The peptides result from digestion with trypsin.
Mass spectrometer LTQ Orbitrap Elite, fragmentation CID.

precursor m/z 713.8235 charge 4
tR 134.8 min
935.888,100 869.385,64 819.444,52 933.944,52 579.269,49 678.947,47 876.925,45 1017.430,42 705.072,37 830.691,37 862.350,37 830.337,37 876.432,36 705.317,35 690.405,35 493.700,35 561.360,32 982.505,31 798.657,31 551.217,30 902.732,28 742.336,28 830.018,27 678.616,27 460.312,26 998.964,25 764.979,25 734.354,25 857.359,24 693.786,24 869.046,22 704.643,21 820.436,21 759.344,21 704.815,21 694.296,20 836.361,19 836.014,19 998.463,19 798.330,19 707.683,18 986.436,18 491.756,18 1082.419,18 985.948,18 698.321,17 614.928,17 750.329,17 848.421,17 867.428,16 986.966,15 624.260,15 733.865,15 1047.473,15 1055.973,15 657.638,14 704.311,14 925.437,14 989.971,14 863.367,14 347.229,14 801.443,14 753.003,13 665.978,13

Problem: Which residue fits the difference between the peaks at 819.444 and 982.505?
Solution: A gap of 163.061 fits tyrosine (Y), residue mass 163.063.

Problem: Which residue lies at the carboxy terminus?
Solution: Lysine (K).

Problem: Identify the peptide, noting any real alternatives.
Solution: RGSMFYDEDGDLAHEFYEETIVTK (confident, 99%)

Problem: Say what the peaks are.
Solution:
- 935.888: b16^2
- 869.385: b22^3+i
- 819.444: y7
- 933.944: y16^2
- 579.269: b5
- 678.947: b17^3+i
- 1017.430: b17^2
- 862.350: b15^2
- 876.432: y15^2
- 690.405: y6
- 493.700: b8^2
- 561.360: y5
- 982.505: y8
- 551.217: b9^2
- 902.732: b23^3
- 742.336: b6
- 678.616: b17^3
- 460.312: y4
- 998.964: y17^2+i
- 857.359: b7
- 693.786: b12^2
- 869.046: b22^3
- 704.643: y18^3+i
- 836.014: b21^3
- 998.463: y17^2
- 798.330: b20^3
- 491.756: y8^2
- 867.428: y15-H2O^2
- 624.260: b16^3
- 733.865: y12^2
- 1047.473: y18-NH3^2
- 1055.973: y18^2
- 704.311: y18^3
- 925.437: y16-NH3^2
- 347.229: y3
- 801.443: y7-H2O
- 665.978: y17^3

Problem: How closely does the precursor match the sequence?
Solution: The expected m/z is 713.8234, making the error +0.1 ppm.